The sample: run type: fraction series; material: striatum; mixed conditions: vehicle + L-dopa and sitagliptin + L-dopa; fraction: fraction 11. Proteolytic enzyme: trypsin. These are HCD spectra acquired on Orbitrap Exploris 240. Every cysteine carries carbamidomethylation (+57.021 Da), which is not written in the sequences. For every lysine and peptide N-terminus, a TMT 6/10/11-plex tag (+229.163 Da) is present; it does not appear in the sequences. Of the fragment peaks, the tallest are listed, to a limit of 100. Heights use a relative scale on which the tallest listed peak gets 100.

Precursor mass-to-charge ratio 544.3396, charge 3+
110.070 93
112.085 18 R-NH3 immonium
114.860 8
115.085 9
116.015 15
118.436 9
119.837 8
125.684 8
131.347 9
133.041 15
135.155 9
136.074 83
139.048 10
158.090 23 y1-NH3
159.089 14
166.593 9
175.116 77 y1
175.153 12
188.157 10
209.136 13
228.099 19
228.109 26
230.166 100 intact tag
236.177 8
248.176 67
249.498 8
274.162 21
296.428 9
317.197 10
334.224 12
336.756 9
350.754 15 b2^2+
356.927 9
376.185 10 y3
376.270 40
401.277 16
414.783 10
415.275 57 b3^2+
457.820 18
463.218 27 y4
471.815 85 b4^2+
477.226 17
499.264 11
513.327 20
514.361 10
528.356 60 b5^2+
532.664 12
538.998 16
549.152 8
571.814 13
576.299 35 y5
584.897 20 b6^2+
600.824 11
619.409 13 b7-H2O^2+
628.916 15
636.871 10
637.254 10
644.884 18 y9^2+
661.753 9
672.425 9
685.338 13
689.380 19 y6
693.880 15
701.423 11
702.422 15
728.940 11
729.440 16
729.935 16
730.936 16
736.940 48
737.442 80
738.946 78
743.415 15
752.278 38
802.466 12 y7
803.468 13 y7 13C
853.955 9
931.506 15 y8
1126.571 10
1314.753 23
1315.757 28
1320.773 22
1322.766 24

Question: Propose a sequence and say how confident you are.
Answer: {"LKELILSSNR": 0.99}